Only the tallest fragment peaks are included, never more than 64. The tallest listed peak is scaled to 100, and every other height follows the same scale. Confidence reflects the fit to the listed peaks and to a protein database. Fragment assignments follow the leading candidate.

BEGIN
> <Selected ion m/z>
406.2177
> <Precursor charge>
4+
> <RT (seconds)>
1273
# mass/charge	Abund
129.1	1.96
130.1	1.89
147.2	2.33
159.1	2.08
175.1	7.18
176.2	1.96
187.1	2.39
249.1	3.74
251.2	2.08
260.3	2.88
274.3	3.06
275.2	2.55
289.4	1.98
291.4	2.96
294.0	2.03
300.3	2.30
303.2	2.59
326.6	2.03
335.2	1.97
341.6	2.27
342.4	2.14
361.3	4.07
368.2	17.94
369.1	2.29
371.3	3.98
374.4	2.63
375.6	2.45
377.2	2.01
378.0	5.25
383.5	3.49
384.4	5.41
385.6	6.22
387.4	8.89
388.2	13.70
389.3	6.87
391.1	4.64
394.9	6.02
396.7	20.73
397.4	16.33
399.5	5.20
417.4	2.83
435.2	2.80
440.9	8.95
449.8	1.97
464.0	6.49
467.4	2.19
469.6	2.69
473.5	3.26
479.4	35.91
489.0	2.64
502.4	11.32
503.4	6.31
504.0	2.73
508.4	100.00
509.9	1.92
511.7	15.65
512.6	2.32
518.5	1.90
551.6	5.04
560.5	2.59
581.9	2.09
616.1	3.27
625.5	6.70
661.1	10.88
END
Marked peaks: 147.2 is y1 +K; 374.4 is y3 +VK; 368.2 is y6²⁺ +MTE; 388.2 is y10³⁺; 661.1 is y12²⁺ +AS; 440.9 is y12³⁺; 479.4 is y13³⁺ +D; 508.4 is y14³⁺ +S; 187.1 is b2 +VS; 502.4 is y14-H2O³⁺; 159.1 is a2
Assignment: VSDASGKIEMTEVKK (prob. 99%)
Modifications: none
Chemical formula: C68H120N18O25S
Calculated monoisotopic mass: 1620.8393 Da
Precursor mass error: +1.5 ppm
Observed mass: 1620.842 Da
Residues whose order the peaks leave open: A4-S5, G6-E9, M10-E12, V13-K14

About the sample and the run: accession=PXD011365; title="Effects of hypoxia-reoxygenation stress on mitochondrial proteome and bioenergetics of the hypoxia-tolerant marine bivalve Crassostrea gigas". Species sampled: Magallana gigas. Sample conditions: material: gill mitochondria. The protein sample was treated with trypsin for digestion. The experiment used CID for fragmentation. Fragments were measured at unit resolution, so match them within 0.5 m/z.